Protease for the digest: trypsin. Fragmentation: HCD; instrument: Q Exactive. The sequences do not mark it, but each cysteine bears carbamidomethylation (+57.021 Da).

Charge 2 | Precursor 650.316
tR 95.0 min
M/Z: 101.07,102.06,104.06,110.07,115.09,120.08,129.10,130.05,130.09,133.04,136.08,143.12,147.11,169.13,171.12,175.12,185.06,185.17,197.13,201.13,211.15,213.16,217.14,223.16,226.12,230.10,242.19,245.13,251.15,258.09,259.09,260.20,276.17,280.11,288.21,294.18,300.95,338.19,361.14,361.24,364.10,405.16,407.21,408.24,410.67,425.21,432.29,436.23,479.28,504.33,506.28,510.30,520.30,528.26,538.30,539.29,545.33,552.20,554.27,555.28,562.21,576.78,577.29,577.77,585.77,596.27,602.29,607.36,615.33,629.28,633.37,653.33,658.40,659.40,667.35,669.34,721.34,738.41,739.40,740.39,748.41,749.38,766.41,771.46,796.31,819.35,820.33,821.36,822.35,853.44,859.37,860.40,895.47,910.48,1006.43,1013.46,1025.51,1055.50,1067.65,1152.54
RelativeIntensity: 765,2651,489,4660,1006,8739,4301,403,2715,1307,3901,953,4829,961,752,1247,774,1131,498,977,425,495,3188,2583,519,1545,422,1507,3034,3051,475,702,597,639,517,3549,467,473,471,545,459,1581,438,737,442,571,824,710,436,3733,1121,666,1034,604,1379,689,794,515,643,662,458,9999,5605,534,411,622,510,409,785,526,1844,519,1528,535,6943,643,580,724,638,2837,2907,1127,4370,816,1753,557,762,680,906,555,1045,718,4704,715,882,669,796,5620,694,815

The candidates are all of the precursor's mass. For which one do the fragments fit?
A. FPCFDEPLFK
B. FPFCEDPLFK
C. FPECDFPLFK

A, namely FPCFDEPLFK. Ion matches (b and y): 13 for A, 10 for B and 11 for C.

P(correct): 0.99
Fragment annotation: 576.78 [y9 2+] | 120.08 [imm. F] | 1055.50 [y8] | 147.11 [y1] | 895.47 [y7] | 129.10 [y1-H2O] | 504.33 [y4] | 294.18 [y2] | 217.14 [a2] | 748.41 [y6] | 130.09 [y1-NH3] | 102.06 [imm. E] | 633.37 [y5] | 796.31 [b6] | 405.16 [b3] | 245.13 [b2] | 133.04 [imm. C(cam)] | 1006.43 [b8] | 1152.54 [y9] | 528.26 [y8 2+] | 276.17 [y2-H2O]